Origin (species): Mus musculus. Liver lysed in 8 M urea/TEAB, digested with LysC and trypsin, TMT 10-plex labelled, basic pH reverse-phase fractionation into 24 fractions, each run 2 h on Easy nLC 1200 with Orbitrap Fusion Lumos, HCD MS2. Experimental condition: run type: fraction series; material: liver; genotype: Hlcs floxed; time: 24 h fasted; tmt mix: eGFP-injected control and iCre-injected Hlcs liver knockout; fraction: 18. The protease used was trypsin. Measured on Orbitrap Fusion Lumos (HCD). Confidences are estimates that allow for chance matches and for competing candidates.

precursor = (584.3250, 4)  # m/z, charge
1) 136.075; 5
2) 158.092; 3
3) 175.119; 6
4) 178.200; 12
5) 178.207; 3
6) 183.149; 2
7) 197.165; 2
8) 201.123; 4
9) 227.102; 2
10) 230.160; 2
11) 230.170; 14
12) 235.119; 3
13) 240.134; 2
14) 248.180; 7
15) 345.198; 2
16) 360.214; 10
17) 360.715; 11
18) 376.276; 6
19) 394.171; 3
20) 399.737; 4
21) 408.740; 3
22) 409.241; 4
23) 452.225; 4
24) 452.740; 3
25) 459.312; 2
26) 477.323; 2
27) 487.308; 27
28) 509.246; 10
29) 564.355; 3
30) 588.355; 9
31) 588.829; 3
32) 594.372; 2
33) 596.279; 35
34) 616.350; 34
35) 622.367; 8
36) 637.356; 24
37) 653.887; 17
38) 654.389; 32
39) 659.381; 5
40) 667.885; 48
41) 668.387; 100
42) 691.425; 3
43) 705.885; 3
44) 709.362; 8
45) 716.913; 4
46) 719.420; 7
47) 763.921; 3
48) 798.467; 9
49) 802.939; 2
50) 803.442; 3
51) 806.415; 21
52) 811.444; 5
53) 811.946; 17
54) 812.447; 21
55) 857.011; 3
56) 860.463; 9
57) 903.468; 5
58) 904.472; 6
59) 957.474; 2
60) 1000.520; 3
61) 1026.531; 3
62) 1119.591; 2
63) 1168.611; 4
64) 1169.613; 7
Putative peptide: K[TMT6plex]EEPPSLRPAPPPISGGGYR - fairly confident; [TMT6plex]-KEEPPSLRPAPPPISGGGYR - doubtful
Same sequence; the site is what is uncertain.
Calculated mass: 2333.2695 Da
Error: +0.6 ppm
Explained intensity: 40%
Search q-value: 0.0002
Neutral mass: 2333.271 Da
Peaks accounted for under the best match: 136.075 = imm(Y) | 158.092 = y1-17 | 175.119 = y1 | 230.170 = whole tag | 452.225 = y4 | 459.312 = a2 | 487.308 = b2 | 509.246 = y5 | 588.355 = a3 | 596.279 = y6 | 616.350 = b3 | 622.367 = internal-PSLRPA | 667.885 = b10(2+) | 709.362 = y7 | 806.415 = y8 | 811.444 = y16(2+) | 903.468 = y9 | 1000.520 = y10 | 1168.611 = y12